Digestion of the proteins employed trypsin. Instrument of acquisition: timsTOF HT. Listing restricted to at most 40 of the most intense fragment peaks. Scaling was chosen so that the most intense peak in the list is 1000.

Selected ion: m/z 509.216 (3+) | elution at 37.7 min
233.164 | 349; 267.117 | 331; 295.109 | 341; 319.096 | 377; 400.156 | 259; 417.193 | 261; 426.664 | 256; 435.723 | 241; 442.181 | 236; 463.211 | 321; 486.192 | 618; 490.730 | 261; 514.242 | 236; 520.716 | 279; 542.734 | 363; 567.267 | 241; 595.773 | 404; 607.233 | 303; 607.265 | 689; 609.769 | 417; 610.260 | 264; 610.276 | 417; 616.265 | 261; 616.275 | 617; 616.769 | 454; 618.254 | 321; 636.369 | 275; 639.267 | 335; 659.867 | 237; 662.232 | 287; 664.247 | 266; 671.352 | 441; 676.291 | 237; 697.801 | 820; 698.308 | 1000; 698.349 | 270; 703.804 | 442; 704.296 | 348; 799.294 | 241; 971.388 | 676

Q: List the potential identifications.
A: MYFLTAHHC(cam)GMGT
Estimated confidence: very strong, 99%

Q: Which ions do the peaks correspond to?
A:
| m/z | ion |
|---|---|
| 267.12 | a_2 |
| 295.11 | b_2 |
| 400.16 | y_7(2+) |
| 426.66 | y_8-H2O(2+) |
| 442.18 | b_3 |
| 486.19 | y_9(2+) |
| 542.73 | y_10(2+) |
| 607.27 | y_11-H2O(2+) |
| 609.77 | b_10(2+) |
| 610.28 | b_10(2+) isotope |
| 616.28 | y_11(2+) |
| 662.23 | y_6 |
| 697.80 | y_12(2+) |
| 698.31 | y_12(2+) isotope |
| 703.80 | b_12(2+) |
| 799.29 | y_7 |
| 971.39 | y_9 |

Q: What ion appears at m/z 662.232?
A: The peak at m/z 662.232 is assigned to y_6, which represents the last 6 residues (HCGMGT), charge 1+.

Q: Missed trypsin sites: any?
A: Missed cleavages: none.